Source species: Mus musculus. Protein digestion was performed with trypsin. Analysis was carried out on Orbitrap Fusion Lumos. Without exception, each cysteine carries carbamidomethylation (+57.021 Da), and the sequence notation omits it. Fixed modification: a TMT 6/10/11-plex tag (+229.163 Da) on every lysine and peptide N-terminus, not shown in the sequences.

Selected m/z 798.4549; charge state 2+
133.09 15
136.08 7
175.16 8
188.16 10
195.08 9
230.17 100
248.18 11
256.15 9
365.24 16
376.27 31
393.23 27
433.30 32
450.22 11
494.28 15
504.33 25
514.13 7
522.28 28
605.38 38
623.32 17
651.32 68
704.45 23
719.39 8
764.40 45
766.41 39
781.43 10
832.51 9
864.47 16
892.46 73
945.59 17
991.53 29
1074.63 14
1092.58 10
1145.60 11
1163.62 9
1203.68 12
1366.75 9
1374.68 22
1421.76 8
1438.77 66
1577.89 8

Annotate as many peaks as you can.
376.27: y1 +K | 433.30: y2 +G | 504.33: y3 +A | 605.38: y4 +T | 704.45: y5 +V | 832.51: y6 +Q | 945.59: y7 +L | 1074.63: y8 +E | 1203.68: y9 +E | 393.23: b1 +Y | 522.28: b2 +E | 651.32: b3 +E | 764.40: b4 +L | 892.46: b5 +Q | 991.53: b6 +V | 1092.58: b7 +T | 1163.62: b8 +A | 1145.60: b8-18 | 365.24: a1 | 494.28: a2 | 623.32: a3 | 864.47: a5 | 136.08: Y immonium | 230.17: whole tag

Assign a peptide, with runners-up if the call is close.
YEELQVTAGK [secure, 99%]

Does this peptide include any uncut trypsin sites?
Missed cleavages: none.